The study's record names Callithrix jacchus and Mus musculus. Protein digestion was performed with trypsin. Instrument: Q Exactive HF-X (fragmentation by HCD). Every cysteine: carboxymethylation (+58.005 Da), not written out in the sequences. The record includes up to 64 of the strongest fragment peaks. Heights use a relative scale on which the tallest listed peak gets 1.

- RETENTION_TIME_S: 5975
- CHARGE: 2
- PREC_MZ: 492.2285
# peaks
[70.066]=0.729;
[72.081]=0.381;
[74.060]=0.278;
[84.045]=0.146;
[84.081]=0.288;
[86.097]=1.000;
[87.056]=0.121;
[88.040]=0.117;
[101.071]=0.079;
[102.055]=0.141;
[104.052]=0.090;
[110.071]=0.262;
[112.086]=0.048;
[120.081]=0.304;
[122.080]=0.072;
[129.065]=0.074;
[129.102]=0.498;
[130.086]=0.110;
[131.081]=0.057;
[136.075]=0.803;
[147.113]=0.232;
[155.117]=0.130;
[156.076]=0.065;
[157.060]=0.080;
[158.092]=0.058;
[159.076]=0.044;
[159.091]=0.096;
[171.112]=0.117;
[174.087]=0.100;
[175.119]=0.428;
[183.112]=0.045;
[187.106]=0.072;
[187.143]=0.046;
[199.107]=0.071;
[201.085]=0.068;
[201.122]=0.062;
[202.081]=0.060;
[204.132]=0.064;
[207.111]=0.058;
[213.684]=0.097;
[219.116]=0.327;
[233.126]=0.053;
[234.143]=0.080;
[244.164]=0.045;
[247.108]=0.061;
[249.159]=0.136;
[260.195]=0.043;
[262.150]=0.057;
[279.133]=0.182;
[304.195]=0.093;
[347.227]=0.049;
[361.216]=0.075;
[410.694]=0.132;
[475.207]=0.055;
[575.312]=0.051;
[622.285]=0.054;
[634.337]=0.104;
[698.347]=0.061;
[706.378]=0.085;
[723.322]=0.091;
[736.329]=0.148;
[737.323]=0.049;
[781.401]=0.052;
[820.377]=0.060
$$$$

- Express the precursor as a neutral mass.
  982.442 Da, from (m/z − 1.00728) × 2.

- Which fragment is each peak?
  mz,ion
147.113,y1
260.195,y2
347.227,y3
622.285,y5
723.322,y6
820.377,y7
410.694,y7++
129.102,y1-H2O
130.086,y1-NH3
233.126,a2
70.066,imm(P)
74.060,imm(T)
84.081,imm(K-NH3)
86.097,imm(L/I)
87.056,imm(N)
136.075,imm(Y)

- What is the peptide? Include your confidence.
  YPTCNSLK
Probability correct: 0.99

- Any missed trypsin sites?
  Count: 0.

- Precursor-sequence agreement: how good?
  The expected m/z is 492.2288, making the error -0.5 ppm.

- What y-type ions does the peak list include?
  y1, y2, y3, y5, y6 and y7.

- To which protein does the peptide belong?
  Receptor-type tyrosine-protein phosphatase zeta (PTPRZ1, A0A8I4A2K4, Callithrix jacchus), residues 53 to 60.